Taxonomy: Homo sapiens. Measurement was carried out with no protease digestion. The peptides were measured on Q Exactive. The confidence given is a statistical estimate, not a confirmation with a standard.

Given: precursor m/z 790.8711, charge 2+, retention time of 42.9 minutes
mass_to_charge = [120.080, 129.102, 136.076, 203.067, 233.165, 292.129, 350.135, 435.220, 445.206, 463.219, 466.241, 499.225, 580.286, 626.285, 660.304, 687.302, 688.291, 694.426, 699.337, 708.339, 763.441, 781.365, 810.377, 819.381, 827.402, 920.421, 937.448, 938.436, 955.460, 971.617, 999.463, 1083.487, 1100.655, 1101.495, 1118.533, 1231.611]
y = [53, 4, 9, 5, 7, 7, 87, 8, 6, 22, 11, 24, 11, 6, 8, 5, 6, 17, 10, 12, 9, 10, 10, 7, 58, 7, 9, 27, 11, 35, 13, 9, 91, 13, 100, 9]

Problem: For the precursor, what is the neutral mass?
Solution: 1579.728 Da, obtained as 2 × (m/z − 1.00728).

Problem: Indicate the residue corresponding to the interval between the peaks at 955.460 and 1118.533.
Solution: Difference 163.073, in line with tyrosine (Y) (residue mass 163.063).

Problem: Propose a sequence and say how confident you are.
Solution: SDFIYQGASLHNQT (prob. 99%)

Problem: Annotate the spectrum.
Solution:
y4: 499.23
y6: 699.34
y8: 827.40
y9: 955.46
y10: 1118.53
y11: 1231.61
b2: 203.07
b3: 350.14
b4: 463.22
b5: 626.29
y8-NH3: 810.38
y9-H2O: 937.45
y9-NH3: 938.44
y10-NH3: 1101.50
b4-H2O: 445.21
internal-YQ: 292.13
F immonium: 120.08
Y immonium: 136.08

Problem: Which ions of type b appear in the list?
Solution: b2, b3, b4 and b5.

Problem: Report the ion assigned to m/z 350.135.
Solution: mz=350.135; ion=b3; description=the first 3 residues (SDF), charge 1+